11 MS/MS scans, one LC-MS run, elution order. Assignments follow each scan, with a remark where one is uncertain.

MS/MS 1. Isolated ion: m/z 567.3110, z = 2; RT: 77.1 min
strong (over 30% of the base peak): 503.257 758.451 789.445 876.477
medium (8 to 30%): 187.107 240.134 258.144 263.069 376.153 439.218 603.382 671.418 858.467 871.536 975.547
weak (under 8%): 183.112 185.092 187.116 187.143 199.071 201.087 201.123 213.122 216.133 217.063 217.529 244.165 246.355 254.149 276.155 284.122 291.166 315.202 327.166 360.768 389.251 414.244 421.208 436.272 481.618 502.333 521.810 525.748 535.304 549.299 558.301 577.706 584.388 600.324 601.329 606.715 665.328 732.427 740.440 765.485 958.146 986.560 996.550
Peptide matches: {"ASVSGETLTIR": "very high"}
Mods: none
Mass error: -1.2 ppm
Source protein: PNPLA domain-containing protein (CT1556, Q8KC70)
Taxon: Chlorobaculum tepidum
Measured neutral mass: 1132.607 Da
Matched peaks: 187.107 = internal SV, 240.134 = b3-H2O, 258.144 = b3, 327.166 = b4-H2O, 389.251 = y3, 502.333 = y4, 558.301 = precursor-H2O++, 603.382 = y5, 732.427 = y6, 789.445 = y7, 858.467 = y8-H2O, 876.477 = y8, 975.547 = y9
Likely co-fragmented peptide: M[Oxidation]DLSSLRPAK, charge 2, m/z 567.30; its peaks: 263.069 = b2, 315.202 = y3, 376.153 = b3, 584.388 = y5, 671.418 = y6, 758.451 = y7, 871.536 = y8, 986.560 = y9

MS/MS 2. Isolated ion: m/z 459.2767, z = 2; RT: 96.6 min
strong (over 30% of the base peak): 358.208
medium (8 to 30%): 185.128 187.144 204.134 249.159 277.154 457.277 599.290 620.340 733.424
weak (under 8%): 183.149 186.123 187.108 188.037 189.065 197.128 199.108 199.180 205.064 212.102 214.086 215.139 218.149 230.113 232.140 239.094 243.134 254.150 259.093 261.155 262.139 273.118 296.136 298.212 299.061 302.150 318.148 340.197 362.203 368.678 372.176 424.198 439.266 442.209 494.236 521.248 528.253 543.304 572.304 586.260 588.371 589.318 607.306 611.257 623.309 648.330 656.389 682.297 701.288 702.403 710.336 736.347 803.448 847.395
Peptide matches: {"ALLYVPGGK": "very high"}
Mods: none
Mass error: +0.7 ppm
Source protein: Histidinol dehydrogenase (hisD, Q8KEY6)
Taxon: Chlorobaculum tepidum
Measured neutral mass: 916.539 Da
Matched peaks: 185.128 = b2, 186.123 = y2-H2O, 187.108 = y2-NH3, 197.128 = internal VP, 204.134 = y2, 212.102 = internal PGG, 249.159 = internal LY-CO, 254.150 = internal VPG, 261.155 = y3, 277.154 = internal LY, 298.212 = b3, 340.197 = y4-H2O, 358.208 = y4, 457.277 = y5, 620.340 = y6, 733.424 = y7

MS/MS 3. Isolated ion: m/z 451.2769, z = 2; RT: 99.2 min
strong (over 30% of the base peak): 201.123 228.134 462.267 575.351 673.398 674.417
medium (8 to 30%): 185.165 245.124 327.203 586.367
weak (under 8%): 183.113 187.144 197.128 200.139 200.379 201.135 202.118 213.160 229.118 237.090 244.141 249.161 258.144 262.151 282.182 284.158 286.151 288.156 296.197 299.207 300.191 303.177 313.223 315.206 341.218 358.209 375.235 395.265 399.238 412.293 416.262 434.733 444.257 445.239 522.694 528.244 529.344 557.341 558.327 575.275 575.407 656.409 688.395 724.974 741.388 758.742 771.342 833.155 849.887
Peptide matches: {"GGIVLSISR": "very high"}
Mods: none
Mass error: -0.0 ppm
Source protein: Signal recognition particle receptor FtsY (ftsY, Q8KFX0)
Taxon: Chlorobaculum tepidum
Measured neutral mass: 900.539 Da
Matched peaks: 183.113 = internal LS-H2O, 185.165 = internal IV-CO, 200.139 = a3, 201.123 = internal LS, 213.160 = internal IV, 228.134 = b3, 244.141 = y2-H2O, 245.124 = y2-NH3, 262.151 = y2, 282.182 = internal VLS-H2O, 288.156 = internal SIS, 299.207 = a4, 300.191 = internal VLS, 327.203 = b4, 358.209 = y3-NH3, 375.235 = y3, 444.257 = y4-H2O, 445.239 = y4-NH3, 462.267 = y4, 557.341 = y5-H2O, 558.327 = y5-NH3, 575.351 = y5, 656.409 = y6-H2O, 674.417 = y6

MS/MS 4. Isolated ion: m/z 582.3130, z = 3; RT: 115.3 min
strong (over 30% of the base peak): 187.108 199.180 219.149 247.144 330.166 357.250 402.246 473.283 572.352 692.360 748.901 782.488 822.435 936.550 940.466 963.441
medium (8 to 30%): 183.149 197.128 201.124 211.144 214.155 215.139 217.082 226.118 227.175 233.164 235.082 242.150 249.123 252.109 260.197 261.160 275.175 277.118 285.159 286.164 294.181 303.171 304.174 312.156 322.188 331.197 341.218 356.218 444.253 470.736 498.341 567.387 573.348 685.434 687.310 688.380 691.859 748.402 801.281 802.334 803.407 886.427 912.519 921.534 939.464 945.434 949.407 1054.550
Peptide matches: {"LGAEKDSFDPIVAGGIR": "high"}
Mods: none
Mass error: +0.9 ppm
Source protein: Aminopeptidase P (pepP, Q8KC18)
Taxon: Chlorobaculum tepidum
Measured neutral mass: 1743.917 Da
Matched peaks: 214.155 = a3, 242.150 = b3, 341.218 = internal IVAG, 402.246 = y4, 473.283 = y5, 572.352 = y6, 685.434 = y7, 782.488 = y8, 945.434 = b9-H2O, 963.441 = b9

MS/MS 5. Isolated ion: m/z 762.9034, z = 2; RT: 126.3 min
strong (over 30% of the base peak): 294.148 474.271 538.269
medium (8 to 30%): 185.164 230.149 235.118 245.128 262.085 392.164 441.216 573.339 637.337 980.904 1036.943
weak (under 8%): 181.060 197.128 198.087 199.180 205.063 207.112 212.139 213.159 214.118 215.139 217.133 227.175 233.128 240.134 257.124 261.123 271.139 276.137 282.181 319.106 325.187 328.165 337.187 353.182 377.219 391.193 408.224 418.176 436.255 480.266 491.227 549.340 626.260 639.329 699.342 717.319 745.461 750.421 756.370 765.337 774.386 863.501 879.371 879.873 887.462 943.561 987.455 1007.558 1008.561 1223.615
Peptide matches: {"ILSEGLNVYGFGQK": "low"}
Measured neutral mass: 1523.792 Da
Matched peaks: 199.180 = a2, 227.175 = b2, 391.193 = y7-NH3++, 699.342 = y6
Likely co-fragmented peptide: VGVNM[Oxidation]GSLIVPFM[Oxidation]K, charge 2, m/z 762.40; its peaks: 294.148 = y2, 441.216 = y3, 538.269 = y4, 637.337 = y5, 750.421 = y6, 774.386 = b8, 863.501 = y7, 887.462 = b9, 1007.558 = y9

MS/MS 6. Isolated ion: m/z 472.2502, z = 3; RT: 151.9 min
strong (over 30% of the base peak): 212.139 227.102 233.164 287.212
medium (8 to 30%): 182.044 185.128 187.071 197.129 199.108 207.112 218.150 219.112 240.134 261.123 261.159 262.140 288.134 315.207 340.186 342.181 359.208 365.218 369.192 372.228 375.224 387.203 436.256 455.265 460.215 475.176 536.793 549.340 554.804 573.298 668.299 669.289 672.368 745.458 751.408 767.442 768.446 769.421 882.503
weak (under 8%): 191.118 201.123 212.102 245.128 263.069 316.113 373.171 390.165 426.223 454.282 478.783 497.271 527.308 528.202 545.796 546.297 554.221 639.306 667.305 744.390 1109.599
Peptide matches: {"DM[Oxidation]VPHFLALIDK": "high"}
Mods: oxidation on M2
Mass error: -2.7 ppm
Source protein: CobN protein, putative (CT0422, Q8KFA5)
Taxon: Chlorobaculum tepidum
Measured neutral mass: 1413.729 Da
Matched peaks: 262.140 = y2, 263.069 = b2, 375.224 = y3, 478.783 = y8++, 527.308 = y9++

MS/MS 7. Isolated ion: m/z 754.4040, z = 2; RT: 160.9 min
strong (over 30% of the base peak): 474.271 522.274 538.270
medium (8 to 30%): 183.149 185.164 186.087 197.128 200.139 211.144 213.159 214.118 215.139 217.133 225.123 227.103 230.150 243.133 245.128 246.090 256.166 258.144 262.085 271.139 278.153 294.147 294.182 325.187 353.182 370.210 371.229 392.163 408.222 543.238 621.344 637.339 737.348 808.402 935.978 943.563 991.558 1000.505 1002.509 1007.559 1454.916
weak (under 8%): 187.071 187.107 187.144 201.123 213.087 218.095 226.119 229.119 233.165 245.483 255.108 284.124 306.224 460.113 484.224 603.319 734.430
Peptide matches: {"VGVNM[Oxidation]GSLIVPFMK": "moderate", "VGVNMGSLIVPFM[Oxidation]K": "very low"}
Source protein: Sulfite reductase, dissimilatory-type, alpha subunit (dsrA-1, Q8K5E9)
Taxon: Chlorobaculum tepidum
Measured neutral mass: 1506.793 Da
Matched peaks for the first candidate: 256.166 = b3, 278.153 = y2, 353.182 = b4-NH3, 370.210 = b4, 522.274 = y4, 621.344 = y5, 734.430 = y6, 991.558 = y9

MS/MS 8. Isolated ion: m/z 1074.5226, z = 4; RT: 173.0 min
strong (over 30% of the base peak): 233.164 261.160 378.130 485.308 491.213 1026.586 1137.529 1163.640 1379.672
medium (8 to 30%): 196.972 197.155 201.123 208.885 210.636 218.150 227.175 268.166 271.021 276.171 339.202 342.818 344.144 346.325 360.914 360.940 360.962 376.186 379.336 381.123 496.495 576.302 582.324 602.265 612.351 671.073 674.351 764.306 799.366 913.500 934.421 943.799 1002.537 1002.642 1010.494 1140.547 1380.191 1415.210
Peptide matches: {"LFDDIWSGSQM[Oxidation]AVAPSFKVDISEDENAYHLDAELPGIAK": "high"}
Mods: oxidation on M11
Mass error: +4.6 ppm
Source protein: Heat shock protein, HSP20 family (CT0644, Q8KEP2)
Taxon: Chlorobaculum tepidum
Measured neutral mass: 4294.061 Da
Matched peaks: 201.123 = y2-NH3, 218.150 = y2, 233.164 = a2, 261.160 = b2, 268.166 = internal VAP, 276.171 = internal FK, 339.202 = internal AVAP, 344.144 = internal DDI, 376.186 = b3, 378.130 = internal FDD, 485.308 = y5, 491.213 = b4, 582.324 = y11++, 674.351 = internal PSFKVD, 913.500 = y9, 934.421 = b8, 943.799 = y26+++, 1026.586 = y10, 1163.640 = y11, 1379.672 = y25++, 1415.210 = y26++

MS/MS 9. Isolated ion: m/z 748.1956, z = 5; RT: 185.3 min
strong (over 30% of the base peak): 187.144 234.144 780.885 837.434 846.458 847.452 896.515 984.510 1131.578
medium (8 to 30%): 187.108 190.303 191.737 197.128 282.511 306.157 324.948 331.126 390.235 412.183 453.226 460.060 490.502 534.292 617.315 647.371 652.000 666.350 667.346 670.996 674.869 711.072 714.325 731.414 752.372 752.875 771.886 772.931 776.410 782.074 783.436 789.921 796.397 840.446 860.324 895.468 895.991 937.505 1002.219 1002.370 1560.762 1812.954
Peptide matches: {"VKDQAGALIPAHFITEVTATIGGDTVFHAELGSGVSK": "very high"}
Mods: none
Mass error: -1.5 ppm
Source protein: Sulfur oxidation protein SoxZ (soxZ, Q8KDM8)
Taxon: Chlorobaculum tepidum
Measured neutral mass: 3735.942 Da
Matched peaks: 187.108 = y4-NH3++, 234.144 = y2, 306.157 = internal PAH, 331.126 = internal GGDT, 390.235 = y4, 453.226 = internal PAHF, 534.292 = y6, 647.371 = y7, 666.350 = y13++, 674.869 = b13++, 731.414 = b14++, 752.372 = y15++, 752.875 = y15++ iso1, 771.886 = y16-H2O++, 772.931 = b15-H2O++, 776.410 = y8, 780.885 = y16++, 783.436 = b8, 837.434 = y17++, 846.458 = b16++, 847.452 = y9, 895.991 = b17++, 896.515 = b9, 937.505 = b18-H2O++, 984.510 = y10, 1131.578 = y11, 1560.762 = y16

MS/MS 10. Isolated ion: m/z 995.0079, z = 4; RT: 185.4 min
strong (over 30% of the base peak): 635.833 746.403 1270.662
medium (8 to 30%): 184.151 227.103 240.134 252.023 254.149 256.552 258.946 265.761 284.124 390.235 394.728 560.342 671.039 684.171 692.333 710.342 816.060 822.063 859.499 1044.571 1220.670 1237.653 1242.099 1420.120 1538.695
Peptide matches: {"EKVESHPFAVLIGEFDHYGHTSLLPEGQIGEGITAAK": "low"}
Measured neutral mass: 3976.002 Da
Matched peaks: 227.103 = internal PE, 240.134 = b2-H2O, 284.124 = internal PEG, 390.235 = y4, 560.342 = y6, 635.833 = y13++, 692.333 = b6-H2O, 710.342 = b6, 746.403 = y8, 859.499 = y9, 1044.571 = y11, 1237.653 = b11, 1270.662 = y13

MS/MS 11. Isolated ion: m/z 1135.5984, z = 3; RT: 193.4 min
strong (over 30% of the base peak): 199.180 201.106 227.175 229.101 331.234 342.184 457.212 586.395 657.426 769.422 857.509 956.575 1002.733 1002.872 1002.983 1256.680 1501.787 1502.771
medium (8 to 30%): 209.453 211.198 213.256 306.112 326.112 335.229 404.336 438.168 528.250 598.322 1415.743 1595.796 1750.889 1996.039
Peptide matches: {"ILGTM[Oxidation]LGGYNVKPMIDALSSADNAVAEAAALALK": "very low", "ILGTMLGGYNVKPM[Oxidation]IDALSSADNAVAEAAALALK": "very low"}
Measured neutral mass: 3403.773 Da
Matched peaks for the first candidate: 199.180 = a2, 227.175 = b2, 306.112 = internal GTM[Oxidation], 331.234 = y3, 342.184 = internal PMI, 457.212 = internal PMID, 528.250 = internal PMIDA, 586.395 = y6, 657.426 = y7, 857.509 = y9, 956.575 = y10, 1256.680 = y13, 1501.787 = y16

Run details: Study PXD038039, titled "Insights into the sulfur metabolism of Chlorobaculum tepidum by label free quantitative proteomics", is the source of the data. The sample under study is from Chlorobaculum tepidum TLS. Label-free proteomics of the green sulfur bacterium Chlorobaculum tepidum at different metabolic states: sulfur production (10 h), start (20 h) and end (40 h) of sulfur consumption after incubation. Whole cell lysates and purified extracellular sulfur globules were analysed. Proteolysis: trypsin. The fragments were produced by HCD.